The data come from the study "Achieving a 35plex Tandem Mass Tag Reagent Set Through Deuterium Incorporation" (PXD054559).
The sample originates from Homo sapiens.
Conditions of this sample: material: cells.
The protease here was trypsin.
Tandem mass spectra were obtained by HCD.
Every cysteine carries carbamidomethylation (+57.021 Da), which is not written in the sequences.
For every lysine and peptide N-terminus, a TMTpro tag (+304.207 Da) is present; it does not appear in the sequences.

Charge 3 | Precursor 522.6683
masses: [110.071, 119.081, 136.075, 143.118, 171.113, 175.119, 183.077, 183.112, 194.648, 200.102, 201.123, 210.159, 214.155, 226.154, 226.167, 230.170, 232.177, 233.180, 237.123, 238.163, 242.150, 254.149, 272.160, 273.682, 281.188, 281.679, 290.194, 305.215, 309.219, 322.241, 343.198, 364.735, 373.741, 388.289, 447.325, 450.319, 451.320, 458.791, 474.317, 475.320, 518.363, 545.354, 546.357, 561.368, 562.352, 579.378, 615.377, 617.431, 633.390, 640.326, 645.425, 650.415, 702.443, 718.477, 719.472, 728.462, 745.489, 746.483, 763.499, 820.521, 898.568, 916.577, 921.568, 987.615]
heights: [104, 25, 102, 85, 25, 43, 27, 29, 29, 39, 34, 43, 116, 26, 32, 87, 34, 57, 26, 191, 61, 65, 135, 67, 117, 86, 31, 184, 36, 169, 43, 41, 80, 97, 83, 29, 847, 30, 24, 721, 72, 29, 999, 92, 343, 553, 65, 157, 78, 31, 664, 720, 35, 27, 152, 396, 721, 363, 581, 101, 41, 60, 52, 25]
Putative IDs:
* WRRIAQK: likely
Identified fragments:
y1++ 226.167
y2-NH3++ 281.679
y2++ 290.194
tag ion 305.215
y4-NH3++ 373.741
y1 451.320
b4++ 458.791
y2-H2O 561.368
y2-NH3 562.352
y2 579.378
y3-NH3 633.390
y3 650.415
y4-H2O 745.489
y4 763.499
b4-H2O 898.568
b4 916.577
b5 987.615